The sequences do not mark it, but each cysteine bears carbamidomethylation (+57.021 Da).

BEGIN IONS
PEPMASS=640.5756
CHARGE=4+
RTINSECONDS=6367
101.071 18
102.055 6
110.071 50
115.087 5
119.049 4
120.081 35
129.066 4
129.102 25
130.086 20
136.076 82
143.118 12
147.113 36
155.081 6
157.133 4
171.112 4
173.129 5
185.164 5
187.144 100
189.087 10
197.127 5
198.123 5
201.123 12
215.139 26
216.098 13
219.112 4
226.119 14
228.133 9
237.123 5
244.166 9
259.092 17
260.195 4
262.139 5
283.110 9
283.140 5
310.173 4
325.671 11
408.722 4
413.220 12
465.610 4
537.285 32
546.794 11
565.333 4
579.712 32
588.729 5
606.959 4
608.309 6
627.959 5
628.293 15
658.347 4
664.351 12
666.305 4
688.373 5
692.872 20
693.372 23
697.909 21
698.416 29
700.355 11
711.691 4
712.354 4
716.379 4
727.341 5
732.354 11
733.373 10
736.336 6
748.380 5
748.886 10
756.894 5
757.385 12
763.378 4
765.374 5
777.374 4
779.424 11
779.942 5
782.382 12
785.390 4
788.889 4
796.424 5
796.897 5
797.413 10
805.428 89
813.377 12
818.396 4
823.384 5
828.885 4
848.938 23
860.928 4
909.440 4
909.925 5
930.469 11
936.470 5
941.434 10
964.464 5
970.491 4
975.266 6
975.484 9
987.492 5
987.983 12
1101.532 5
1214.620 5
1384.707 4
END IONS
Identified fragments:
  147.113 y1
  310.173 y2
  1101.532 y9
  1214.620 y10
  664.351 y11++
  1384.707 y12
  692.872 y12++
  756.894 y13++
  805.428 y14++
  537.285 y14+++
  930.469 y16++
  987.492 y17++
  782.382 y20+++
  215.139 b2
  700.355 b6
  848.938 b15++
  129.102 y1-H2O
  130.086 y1-NH3
  748.380 y13-NH3++
  796.424 y14-H2O++
  796.897 y14-NH3++
  197.127 b2-H2O
  187.144 a2
  143.118 GI-CO internal
  155.081 GP internal
  171.112 GI internal
  198.123 PQ-CO internal
  226.119 PQ internal
  228.133 LN internal
  259.092 EE internal
  283.140 PQG internal
  101.071 imm Q
  102.055 imm E
  110.071 imm H
  136.076 imm Y
  693.372 y12++ M+1
Proposed sequence: TIEELNYSPQGILHTRGPDQYK - confident, 99%
Modified residues: none; Formula: C113H175N31O37; Calculated mass: 2558.2765 Da; Precursor mass error: -1.3 ppm; Intensity explained: 58%; Bond coverage: 12 of 21; Protein's organism: Homo sapiens; Stretches of unproven order: T1-I2, E3-L5, Y7-S8, H14-T15, R16-Q20

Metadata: The sample under study is from Homo sapiens. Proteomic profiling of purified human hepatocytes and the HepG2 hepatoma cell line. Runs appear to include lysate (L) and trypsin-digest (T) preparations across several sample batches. Recorded for this sample: method: Q Exactive, LC-MS/MS. The spectra were recorded with HCD fragmentation.